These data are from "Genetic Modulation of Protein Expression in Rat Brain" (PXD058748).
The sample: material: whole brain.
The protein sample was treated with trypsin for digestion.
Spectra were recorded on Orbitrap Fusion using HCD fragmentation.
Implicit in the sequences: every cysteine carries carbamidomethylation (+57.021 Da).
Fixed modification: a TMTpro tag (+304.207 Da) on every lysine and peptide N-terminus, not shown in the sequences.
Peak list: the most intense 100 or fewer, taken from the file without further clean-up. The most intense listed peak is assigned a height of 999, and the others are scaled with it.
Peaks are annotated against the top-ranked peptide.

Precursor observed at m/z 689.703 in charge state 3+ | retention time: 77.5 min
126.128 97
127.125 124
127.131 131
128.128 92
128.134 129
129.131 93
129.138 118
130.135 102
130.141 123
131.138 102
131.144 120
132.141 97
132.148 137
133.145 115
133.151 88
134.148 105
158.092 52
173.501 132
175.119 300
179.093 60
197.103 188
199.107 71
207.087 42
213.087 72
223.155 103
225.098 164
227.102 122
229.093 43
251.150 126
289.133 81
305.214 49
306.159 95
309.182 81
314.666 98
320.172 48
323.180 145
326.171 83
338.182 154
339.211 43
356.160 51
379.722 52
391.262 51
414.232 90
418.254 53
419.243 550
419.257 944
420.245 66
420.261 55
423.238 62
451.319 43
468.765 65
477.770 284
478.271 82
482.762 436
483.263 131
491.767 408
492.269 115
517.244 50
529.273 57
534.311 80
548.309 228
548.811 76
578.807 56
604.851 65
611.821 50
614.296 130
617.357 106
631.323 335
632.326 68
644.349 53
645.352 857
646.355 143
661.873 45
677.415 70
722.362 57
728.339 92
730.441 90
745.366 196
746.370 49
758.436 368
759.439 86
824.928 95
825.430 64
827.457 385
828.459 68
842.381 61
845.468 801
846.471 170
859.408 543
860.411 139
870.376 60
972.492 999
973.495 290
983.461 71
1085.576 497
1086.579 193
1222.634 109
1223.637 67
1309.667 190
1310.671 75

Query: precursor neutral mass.
From (m/z − 1.00728) × 3 we get 2066.087 Da.

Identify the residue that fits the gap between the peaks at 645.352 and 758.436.
Here the gap is 113.084, a match for leucine or isoleucine (L/I) with its residue mass of 113.084.

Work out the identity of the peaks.
tag reporter = 126.128; tag reporter = 127.125; tag reporter = 127.131; tag reporter = 128.128; tag reporter = 128.134; tag reporter = 129.131; tag reporter = 129.138; tag reporter = 130.135; tag reporter = 130.141; tag reporter = 131.138; tag reporter = 131.144; tag reporter = 132.141; tag reporter = 132.148; tag reporter = 133.145; tag reporter = 133.151; tag reporter = 134.148; y1-NH3 = 158.092; y1 = 175.119; int(SH-CO) = 197.103; int(PE-CO) = 199.107; int(SH-H2O) = 207.087; int(PD) = 213.087; int(HL-CO) = 223.155; int(SH) = 225.098; int(PE) = 227.102; int(NN) = 229.093; int(HL) = 251.150; y2-NH3 = 289.133; cleaved tag = 305.214; y2 = 306.159; int(ISH-H2O) = 320.172; int(PDI) = 326.171; int(ISH) = 338.182; a1 = 391.262; y3 = 419.243; b1 = 419.257; y3 M+1 = 420.245; b1 M+1 = 420.261; b6-H2O 2+ = 482.762; b6-H2O 2+ M+1 = 483.263; b6 2+ = 491.767; b6 2+ M+1 = 492.269; y4-NH3 = 517.244; b7 2+ = 548.309; b7 2+ M+1 = 548.811; b8 2+ = 604.851; y10 2+ = 611.821; y5-NH3 = 614.296; a3 = 617.357; y5 = 631.323; y5 M+1 = 632.326; b3 = 645.352; b3 M+1 = 646.355; b9 2+ = 661.873; y6-NH3 = 728.339; a4 = 730.441; y6 = 745.366; y6 M+1 = 746.370; b4 = 758.436; b4 M+1 = 759.439; b12 2+ = 824.928; b12 2+ M+1 = 825.430; b5-H2O = 827.457; b5-H2O M+1 = 828.459; y7-NH3 = 842.381; b5 = 845.468; b5 M+1 = 846.471; y7 = 859.408; y7 M+1 = 860.411; y8 = 972.492; y8 M+1 = 973.495; y9 = 1085.576; y9 M+1 = 1086.579; y10 = 1222.634; y10 M+1 = 1223.637; y11 = 1309.667; y11 M+1 = 1310.671

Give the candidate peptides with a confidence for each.
NPEISHLLNNPDIMR 99%

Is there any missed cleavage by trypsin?
Zero.

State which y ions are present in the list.
y1, y2, y3, y5, y6, y7, y8, y9, y10 and y11.

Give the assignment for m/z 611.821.
The peak at m/z 611.821 is the ion y10 2+, which here means the last 10 residues (HLLNNPDIMR), charge 2+.